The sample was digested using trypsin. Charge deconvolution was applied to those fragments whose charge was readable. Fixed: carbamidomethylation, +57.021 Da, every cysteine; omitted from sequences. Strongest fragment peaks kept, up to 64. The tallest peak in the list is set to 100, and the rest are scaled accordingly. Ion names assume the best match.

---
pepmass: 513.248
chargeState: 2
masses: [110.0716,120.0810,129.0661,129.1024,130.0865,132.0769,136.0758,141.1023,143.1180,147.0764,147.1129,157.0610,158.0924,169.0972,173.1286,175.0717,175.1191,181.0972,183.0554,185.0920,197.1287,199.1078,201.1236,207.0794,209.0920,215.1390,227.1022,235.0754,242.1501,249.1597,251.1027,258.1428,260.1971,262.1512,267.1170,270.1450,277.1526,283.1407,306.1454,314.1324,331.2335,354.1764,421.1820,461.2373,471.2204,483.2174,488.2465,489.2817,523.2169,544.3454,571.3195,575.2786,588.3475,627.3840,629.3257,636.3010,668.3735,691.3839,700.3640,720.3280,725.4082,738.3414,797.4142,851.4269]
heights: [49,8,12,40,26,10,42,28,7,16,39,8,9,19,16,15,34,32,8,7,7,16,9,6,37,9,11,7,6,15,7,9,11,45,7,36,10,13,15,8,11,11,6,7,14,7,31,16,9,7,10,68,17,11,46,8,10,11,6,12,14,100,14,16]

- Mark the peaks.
  738.3414 (y(6)), 575.2786 (y(5)), 262.1512 (y(2)), 136.0758 (Y immonium), 270.1450 (b(3)-H2O), 175.1191 (y(1)), 488.2465 (y(4)), 851.4269 (y(7)), 147.0764 (a(2)), 175.0717 (b(2)), 471.2204 (y(4)-NH3), 720.3280 (y(6)-H2O), 158.0924 (y(1)-NH3), 157.0610 (b(2)-H2O), 314.1324 (int(SPE)), 461.2373 (int(IYSP))

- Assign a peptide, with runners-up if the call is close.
  * SSIYSPESR [0.99]

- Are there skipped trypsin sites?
  None present.

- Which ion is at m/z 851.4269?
  m/z 851.4269 is labelled y(7), which refers to the last 7 residues (IYSPESR), charge 1+.